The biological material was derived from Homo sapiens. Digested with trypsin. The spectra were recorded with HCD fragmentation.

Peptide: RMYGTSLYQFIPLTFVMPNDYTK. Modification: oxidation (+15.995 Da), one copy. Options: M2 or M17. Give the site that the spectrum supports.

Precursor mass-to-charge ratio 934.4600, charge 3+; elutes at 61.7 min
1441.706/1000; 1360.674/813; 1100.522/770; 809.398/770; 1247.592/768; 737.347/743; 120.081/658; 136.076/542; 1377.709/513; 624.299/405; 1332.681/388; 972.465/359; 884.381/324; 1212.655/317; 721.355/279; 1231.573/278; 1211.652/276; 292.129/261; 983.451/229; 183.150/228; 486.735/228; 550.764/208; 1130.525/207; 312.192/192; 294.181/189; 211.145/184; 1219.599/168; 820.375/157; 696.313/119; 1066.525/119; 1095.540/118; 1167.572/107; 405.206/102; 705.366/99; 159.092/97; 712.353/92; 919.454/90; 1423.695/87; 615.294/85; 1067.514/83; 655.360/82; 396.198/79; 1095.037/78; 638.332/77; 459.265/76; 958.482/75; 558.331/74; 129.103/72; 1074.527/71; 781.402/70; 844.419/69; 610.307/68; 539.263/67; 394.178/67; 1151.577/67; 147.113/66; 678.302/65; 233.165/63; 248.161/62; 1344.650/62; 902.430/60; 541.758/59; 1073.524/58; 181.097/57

ion(s): b9 at 1100.522, b11 at 1360.674 and y12 at 1441.706 | fits: M17 | does not fit: M2. The site is M17: RMYGTSLYQFIPLTFVM[Oxidation]PNDYTK.

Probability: 0.99
Fragment ions: imm. F at 120.08 | y1-18 at 129.10 | imm. Y at 136.08 | y1 at 147.11 | int(IP-28) at 183.15 | int(IP) at 211.15 | y2 at 248.16 | int(YQ) at 292.13 | int(PLT-18) at 294.18 | int(PLT) at 312.19 | int(FVM[Oxidation]) at 394.18 | b7-18(2+) at 396.20 | b7(2+) at 405.21 | b8(2+) at 486.74 | b9-18(2+) at 541.76 | b9(2+) at 550.76 | int(PLTFV) at 558.33 | b10-18(2+) at 615.29 | b10(2+) at 624.30 | b6-18 at 678.30 | b6 at 696.31 | int(PLTFVM[Oxidation]) at 705.37 | y12-18(2+) at 712.35 | y12(2+) at 721.36 | y6 at 737.35 | a7 at 781.40 | b7 at 809.40 | y7 at 884.38 | y8-64 at 919.45 | b8 at 972.47 | y8 at 983.45 | y9-64 at 1066.53 | b9 at 1100.52 | y9 at 1130.53 | y20-17(2+) at 1167.57 | a10 at 1219.60 | y10 at 1231.57 | b10 at 1247.59 | a11 at 1332.68 | y11 at 1344.65 | b11 at 1360.67 | y12-64 at 1377.71 | y12-18 at 1423.70 | y12 at 1441.71